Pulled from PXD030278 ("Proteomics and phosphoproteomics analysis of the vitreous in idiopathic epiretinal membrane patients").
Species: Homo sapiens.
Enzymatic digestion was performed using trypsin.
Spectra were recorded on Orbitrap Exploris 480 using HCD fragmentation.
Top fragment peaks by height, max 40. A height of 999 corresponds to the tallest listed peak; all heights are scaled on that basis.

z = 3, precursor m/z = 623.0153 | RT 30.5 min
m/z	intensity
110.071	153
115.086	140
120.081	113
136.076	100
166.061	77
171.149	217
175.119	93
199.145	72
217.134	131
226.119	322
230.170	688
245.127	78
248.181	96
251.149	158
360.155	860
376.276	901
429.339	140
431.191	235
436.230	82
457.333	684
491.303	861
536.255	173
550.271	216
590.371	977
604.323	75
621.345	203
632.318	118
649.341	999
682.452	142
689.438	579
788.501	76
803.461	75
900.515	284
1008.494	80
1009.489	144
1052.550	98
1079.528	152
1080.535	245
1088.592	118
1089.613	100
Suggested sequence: IHGQNVPFDAVVVDK(tmt) 99%
Mods: a TMT 6/10/11-plex tag on K15; Molecular formula: C82[13C]4H136N21[15N]O24; Theoretical neutral mass: 1866.0202 Da; Error: +2.1 ppm; Matched intensity: 72%; Bond coverage: 10 of 14; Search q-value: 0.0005; Source protein: Calsyntenin-1 (CLSTN1, O94985); Residues: 89-103; Measured neutral mass: 1866.024 Da
Marked peaks:
376.28  y1
491.30  y2
590.37  y3
689.44  y4
788.50  y5
251.15  b2
436.23  b4
550.27  b5
649.34  b6
1008.49  b9
1079.53  b10
632.32  b6-NH3
621.35  a6
171.15  internal VV-CO
199.15  internal VV
217.13  internal PF-CO
245.13  internal PF
360.16  internal PFD
431.19  internal PFDA
110.07  Imm-H
120.08  Imm-F
230.17  cleaved tag